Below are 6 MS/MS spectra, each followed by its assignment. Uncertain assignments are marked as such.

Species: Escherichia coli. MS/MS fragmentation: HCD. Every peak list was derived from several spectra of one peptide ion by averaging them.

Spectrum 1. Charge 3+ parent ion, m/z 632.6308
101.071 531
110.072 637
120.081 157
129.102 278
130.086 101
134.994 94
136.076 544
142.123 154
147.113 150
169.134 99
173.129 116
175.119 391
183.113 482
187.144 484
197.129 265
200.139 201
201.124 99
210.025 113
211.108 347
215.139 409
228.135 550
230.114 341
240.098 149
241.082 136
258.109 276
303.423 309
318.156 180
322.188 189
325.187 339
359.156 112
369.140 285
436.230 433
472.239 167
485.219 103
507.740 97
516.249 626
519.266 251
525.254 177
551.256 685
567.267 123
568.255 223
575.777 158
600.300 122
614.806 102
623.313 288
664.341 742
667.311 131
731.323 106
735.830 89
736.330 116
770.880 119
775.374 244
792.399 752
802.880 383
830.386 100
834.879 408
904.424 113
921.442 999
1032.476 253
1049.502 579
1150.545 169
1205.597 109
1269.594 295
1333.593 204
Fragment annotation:
175.119 y1
485.219 y3
731.323 y5
1333.593 y10
735.830 y11(2+)
834.879 y13(2+)
228.135 b2
325.187 b3
568.255 y4-CH4SO
830.386 y6-CH4SO
1269.594 y10-CH4SO
802.880 y13-CH4SO(2+)
211.108 b2-NH3
200.139 a2
110.072 immonium H
136.076 immonium Y
736.330 y11(2+) M+1
Sequences that fit: {"LNPTHPNIDYVM[+15.9949]YM[+15.9949]R": "very strong"}
Calculated monoisotopic mass: 1894.8706 Da
Intensity explained: 28%
Stretches of unproven order: L1-N2, P6-Y10, V11-M12, Y13-M14

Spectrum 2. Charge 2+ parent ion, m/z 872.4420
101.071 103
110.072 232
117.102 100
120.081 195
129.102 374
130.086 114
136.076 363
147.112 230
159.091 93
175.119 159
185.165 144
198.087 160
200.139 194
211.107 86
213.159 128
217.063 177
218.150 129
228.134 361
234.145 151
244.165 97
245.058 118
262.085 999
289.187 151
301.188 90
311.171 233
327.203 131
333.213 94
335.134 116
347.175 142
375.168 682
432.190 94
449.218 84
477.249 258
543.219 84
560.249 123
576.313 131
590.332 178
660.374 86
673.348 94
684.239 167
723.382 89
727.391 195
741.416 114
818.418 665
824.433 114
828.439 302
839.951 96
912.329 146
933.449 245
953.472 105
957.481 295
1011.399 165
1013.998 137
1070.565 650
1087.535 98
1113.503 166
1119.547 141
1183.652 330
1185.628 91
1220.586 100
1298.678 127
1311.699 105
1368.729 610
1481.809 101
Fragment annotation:
147.112 y1
218.150 y2
289.187 y3
477.249 y5
590.332 y6
727.391 y7
828.439 y8
957.481 y9
1070.565 y10
1183.652 y11
1311.699 y12
1368.729 y13
1481.809 y14
741.416 y14(2+)
129.102 y1-H2O
130.086 y1-NH3
200.139 y2-H2O
245.058 b2-H2O
543.219 b5-H2O
101.071 immonium Q
110.072 immonium H
Sequences that fit: {"M[+15.9949]N[+0.9840]IGQILETHLGMAAK": "very strong"}
Calculated monoisotopic mass: 1742.8695 Da
Intensity explained: 38%
Stretches of unproven order: M1-N2, G12-M13

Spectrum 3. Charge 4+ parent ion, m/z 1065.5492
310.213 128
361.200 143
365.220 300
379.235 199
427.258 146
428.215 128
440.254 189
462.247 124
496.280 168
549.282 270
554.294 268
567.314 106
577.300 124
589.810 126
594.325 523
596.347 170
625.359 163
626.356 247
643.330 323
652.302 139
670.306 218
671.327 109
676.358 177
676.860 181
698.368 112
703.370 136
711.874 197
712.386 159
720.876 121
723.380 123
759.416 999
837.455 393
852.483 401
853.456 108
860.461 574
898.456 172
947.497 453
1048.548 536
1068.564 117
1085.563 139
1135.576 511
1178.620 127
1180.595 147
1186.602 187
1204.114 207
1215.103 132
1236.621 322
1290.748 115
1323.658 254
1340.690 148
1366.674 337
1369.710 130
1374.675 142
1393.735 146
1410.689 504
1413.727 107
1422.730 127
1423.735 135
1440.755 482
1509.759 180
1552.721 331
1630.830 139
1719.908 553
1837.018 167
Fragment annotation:
361.200 y2
462.247 y3
549.282 y4
759.416 y6
860.461 y7
947.497 y8
1048.548 y9
1135.576 y10
1236.621 y11
1323.658 y12
1410.689 y13
1509.759 y14
1719.908 y16
698.368 b6
1068.564 b10
1369.710 b13
1440.755 b14
720.876 b14(2+)
676.358 b13-H2O(2+)
1422.730 b14-H2O
1423.735 b14-NH3
711.874 b14-H2O(2+)
310.213 internal PIV
676.860 b13-H2O(2+) M+1
712.386 b14-H2O(2+) M+1
Sequences that fit: {"MLPNNKPTATTVTAPVTVP[+15.9949]TASTTEPIVSSTSTSTPISTWR": "weak", "MLPNNKPTATTVTAP[+15.9949]VTVPTASTTEPIVSSTSTSTPISTWR": "very weak", "MLPNNKPTATTVTAPVTVPTASTTEP[+15.9949]IVSSTSTSTPISTWR": "very weak"}
Too few site-determining ions to place the modification firmly.

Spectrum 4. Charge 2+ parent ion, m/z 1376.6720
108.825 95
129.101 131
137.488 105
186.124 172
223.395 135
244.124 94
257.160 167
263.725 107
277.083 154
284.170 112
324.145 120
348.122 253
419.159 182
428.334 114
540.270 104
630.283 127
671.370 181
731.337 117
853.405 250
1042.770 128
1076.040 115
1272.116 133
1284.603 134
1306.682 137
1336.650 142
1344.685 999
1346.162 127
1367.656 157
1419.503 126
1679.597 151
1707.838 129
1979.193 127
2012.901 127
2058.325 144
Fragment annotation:
284.170 y2
630.283 y4
1284.603 y10
1707.838 y14
277.083 b2
348.122 b3
419.159 b4
129.101 y1-H2O
540.270 b6-CH4SO
853.405 b9-CH4SO
1344.685 precursor-CH4SO(2+)
1367.656 precursor-H2O(2+)
257.160 internal AGK
Sequences that fit: {"M[+15.9949]EAAGKPTN[+0.9840]KPNLVC[+57.0215]GPVQIC[+57.0215]WHK": "moderate", "M[+15.9949]EAAGKPTNKPN[+0.9840]LVC[+57.0215]GPVQIC[+57.0215]WHK": "very weak"}
Too few site-determining ions to place the modification firmly.

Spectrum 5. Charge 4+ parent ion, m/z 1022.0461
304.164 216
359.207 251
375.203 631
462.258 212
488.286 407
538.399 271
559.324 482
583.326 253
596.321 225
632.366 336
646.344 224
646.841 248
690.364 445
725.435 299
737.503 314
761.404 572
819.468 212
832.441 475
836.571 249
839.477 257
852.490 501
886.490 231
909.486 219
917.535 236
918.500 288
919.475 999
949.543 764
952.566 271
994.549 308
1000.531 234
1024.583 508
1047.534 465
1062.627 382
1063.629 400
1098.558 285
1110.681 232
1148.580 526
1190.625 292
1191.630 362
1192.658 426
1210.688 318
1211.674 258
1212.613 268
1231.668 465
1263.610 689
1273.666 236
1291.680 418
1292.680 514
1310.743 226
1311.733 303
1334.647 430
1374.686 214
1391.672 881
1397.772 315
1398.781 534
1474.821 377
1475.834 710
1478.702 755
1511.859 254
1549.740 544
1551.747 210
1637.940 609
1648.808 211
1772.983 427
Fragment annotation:
304.164 y2
375.203 y3
488.286 y4
559.324 y5
690.364 y6
761.404 y7
832.441 y8
919.475 y9
1047.534 y10
1148.580 y11
1263.610 y12
1334.647 y13
1391.672 y14
1478.702 y15
1549.740 y16
1648.808 y17
1291.680 y37(3+)
538.399 b5
737.503 b7
836.571 b8
1637.940 b15
819.468 b15(2+)
917.535 b17(2+)
1024.583 b19(2+)
1210.688 b22-NH3(2+)
Sequences that fit: {"LVLLVQAVNPEFKADPVVDIYLVASGADTQSAAMALAER": "very strong"}
Calculated monoisotopic mass: 4084.1555 Da
Intensity explained: 48%
Stretches of unproven order: L1-V2, L3-V5, Q6-A7, N9-D15, P16-V17, V18-D19, I20-L22, E38-R39

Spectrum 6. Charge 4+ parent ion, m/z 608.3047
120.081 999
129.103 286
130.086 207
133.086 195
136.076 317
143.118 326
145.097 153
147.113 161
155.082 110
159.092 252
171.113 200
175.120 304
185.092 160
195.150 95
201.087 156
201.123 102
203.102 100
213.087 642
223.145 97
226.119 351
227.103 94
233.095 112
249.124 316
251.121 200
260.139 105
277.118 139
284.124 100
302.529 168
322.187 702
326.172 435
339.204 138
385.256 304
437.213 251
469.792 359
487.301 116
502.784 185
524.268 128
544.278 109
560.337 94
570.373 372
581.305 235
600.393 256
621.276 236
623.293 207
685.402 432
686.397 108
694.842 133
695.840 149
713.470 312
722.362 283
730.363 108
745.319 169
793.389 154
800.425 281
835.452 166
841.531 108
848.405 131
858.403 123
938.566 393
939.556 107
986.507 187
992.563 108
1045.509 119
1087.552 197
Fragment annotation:
175.120 y1
385.256 y3
570.373 y5
685.402 y6
800.425 y7
986.507 y8
1087.552 y9
544.278 y9(2+)
694.842 y12(2+)
730.363 y13(2+)
745.319 b6
858.403 b7
233.095 a2
159.092 immonium W
686.397 y6 M+1
Sequences that fit: {"MEQNLELLATAETWDN[+0.9840]GKPIR": "very strong"}
Calculated monoisotopic mass: 2429.1897 Da
Intensity explained: 22%
Stretches of unproven order: M1-E6, T10-E12, G17-K18, P19-I20